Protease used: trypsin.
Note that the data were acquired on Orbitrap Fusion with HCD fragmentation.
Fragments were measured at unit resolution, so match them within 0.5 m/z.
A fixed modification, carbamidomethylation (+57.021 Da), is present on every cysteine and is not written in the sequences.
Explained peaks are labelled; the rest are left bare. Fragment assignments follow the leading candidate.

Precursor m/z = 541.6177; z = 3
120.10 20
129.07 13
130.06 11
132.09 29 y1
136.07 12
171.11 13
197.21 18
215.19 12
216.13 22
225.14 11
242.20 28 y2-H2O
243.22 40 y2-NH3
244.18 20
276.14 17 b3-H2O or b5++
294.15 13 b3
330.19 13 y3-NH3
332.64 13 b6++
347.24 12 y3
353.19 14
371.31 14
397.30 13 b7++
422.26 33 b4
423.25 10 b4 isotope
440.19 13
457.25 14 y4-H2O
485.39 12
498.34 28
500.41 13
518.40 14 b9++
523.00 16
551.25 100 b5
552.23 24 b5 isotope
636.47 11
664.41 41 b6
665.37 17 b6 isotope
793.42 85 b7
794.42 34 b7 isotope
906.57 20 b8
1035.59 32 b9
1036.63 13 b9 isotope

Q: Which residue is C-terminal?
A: L/I, leucine or isoleucine.

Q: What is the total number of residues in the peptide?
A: The peptide is 14 residues long.

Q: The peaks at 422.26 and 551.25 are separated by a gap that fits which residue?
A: The gap is 128.99, which matches glutamate (E), residue mass 129.04.

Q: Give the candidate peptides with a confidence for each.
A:
1. HGVQELEIELQSQL, probability 0.99

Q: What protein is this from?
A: Keratin, type I cytoskeletal 9 (KRT9, P35527), residues 375 to 388.

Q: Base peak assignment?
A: The ion b5 gives the peak at m/z 551.25; it corresponds to the first 5 residues (HGVQE), charge 1+.